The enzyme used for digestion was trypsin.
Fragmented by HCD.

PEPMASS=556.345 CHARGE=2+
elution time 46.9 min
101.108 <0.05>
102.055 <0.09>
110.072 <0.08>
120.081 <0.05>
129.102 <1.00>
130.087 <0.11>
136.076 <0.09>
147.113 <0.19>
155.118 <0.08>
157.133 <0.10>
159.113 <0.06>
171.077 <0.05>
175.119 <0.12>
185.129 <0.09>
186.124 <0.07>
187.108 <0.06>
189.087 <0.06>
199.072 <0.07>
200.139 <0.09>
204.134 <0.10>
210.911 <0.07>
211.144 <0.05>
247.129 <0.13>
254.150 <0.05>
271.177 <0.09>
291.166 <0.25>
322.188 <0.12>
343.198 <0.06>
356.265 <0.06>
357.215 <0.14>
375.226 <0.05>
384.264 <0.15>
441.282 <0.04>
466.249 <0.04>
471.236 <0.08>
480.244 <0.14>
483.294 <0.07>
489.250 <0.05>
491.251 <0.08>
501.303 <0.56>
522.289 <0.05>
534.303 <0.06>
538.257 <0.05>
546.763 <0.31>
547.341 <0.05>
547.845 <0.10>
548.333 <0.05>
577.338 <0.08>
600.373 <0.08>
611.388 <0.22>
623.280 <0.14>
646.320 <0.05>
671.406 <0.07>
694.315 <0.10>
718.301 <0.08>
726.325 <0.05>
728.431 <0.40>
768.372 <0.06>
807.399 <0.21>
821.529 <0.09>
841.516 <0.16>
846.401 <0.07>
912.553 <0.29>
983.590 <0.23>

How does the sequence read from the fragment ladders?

The uncharged mass of the precursor at m/z 556.345 (2+) is 1110.675 Da.

Starting from water plus a proton (19.018), the y series reads from the C-terminus:
y1 147.113: +128.095 = K
y2 204.134: +57.021 = G
y3 291.166: +87.032 = S
y5 501.303: +210.137 = a gap that fits L/I + P (order open)
y6 600.373: +99.070 = V
y7 671.406: +71.033 = A
y8 728.431: +57.025 = G
y9 841.516: +113.085 = L/I
y10 912.553: +71.037 = A
y11 983.590: +71.037 = A
Subtract the last y ion from the whole peptide (MH+): 128.09 = K

We read the b series from the N-terminus, starting from a proton (1.007):
b2 200.139: +199.132 = a gap that fits A + K (order open)
b3 271.177: +71.038 = A
b4 384.264: +113.087 = L/I
b5 441.282: +57.018 = G
b7 611.388: +170.106 = a gap that fits A + V, or G + L/I (order open)
b9 821.529: +210.141 = a gap that fits L/I + P (order open)
Delta mass, final b ion to full peptide (MH+ minus water): 272.14 = residues left unassigned

What the steps support is KAALGAV[210.141 Da]SGK; they leave the rest open. L is written for L/I.

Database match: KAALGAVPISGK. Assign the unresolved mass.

The gap of 210.141 is PI, calculated 210.137.
Whole peptide: calculated 1110.676 Da, measured 1110.675.

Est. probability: 0.99
What each peak is:
a1 101.108
y1-H2O 129.102
y1-NH3 130.087
y1 147.113
int AL-CO 157.133
int AL 185.129
y2-H2O 186.124
y2-NH3 187.108
b2 200.139
y2 204.134
int PI 211.144
b3-NH3 254.150
b3 271.177
y3 291.166
a4 356.265
b4 384.264
b5 441.282
b11 2+ 483.294
y5 501.303
parent-H2O 2+ 547.341
y6 600.373
b7 611.388
y7 671.406
y8 728.431
b9 821.529
y9 841.516
y10 912.553
y11 983.590